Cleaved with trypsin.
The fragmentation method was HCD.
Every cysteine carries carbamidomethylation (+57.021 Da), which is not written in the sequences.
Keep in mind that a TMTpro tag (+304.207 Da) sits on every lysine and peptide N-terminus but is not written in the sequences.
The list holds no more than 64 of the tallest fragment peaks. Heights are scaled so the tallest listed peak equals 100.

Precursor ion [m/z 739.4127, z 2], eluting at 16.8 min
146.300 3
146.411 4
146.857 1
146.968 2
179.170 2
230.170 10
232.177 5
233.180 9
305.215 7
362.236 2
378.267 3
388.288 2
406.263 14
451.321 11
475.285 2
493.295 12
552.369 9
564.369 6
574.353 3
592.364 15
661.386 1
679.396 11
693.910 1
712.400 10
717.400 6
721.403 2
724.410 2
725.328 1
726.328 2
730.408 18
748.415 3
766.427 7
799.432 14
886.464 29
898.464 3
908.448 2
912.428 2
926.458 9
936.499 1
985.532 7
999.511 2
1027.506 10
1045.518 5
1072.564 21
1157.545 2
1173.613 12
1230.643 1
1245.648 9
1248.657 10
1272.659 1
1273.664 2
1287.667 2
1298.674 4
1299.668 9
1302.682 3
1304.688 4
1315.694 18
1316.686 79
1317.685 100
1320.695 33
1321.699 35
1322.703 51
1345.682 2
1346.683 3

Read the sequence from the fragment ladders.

With m/z 739.4127 and charge 2+, the precursor has a neutral mass of 1476.811 Da.

y ladder from the C-terminus, baseline water + proton = 19.018:
y1 451.321: +432.303 = K(+304.21)
y2 552.369: +101.048 = T
y3 712.400: +160.031 = C(+57.02)
y4 799.432: +87.032 = S
y5 886.464: +87.032 = S
y6 985.532: +99.068 = V
y7 1072.564: +87.032 = S
Going from the last y ion to the whole peptide (MH+): 405.25 = T with the terminal +304.21

b series | from N-terminus | start H+ (1.007):
b1 406.263: +405.256 = T with the terminal +304.21
b2 493.295: +87.032 = S
b3 592.364: +99.069 = V
b4 679.396: +87.032 = S
b5 766.427: +87.031 = S
b6 926.458: +160.031 = C(+57.02)
b7 1027.506: +101.048 = T
What is left from the last b ion to MH+ less water: 432.30 = K(+304.21)

Sequence matched: TSVSSCTK (theoretical mass 1476.810 Da).

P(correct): 99%
Ion assignments:
305.22: intact tag
378.27: a1
406.26: b1
451.32: y1
475.29: b2-18
493.30: b2
552.37: y2
564.37: a3
574.35: b3-18
592.36: b3
661.39: b4-18
679.40: b4
712.40: y3
730.41: p-18^2+
748.42: b5-18
766.43: b5
799.43: y4
886.46: y5
898.46: a6
908.45: b6-18
926.46: b6
985.53: y6
999.51: a7
1027.51: b7
1072.56: y7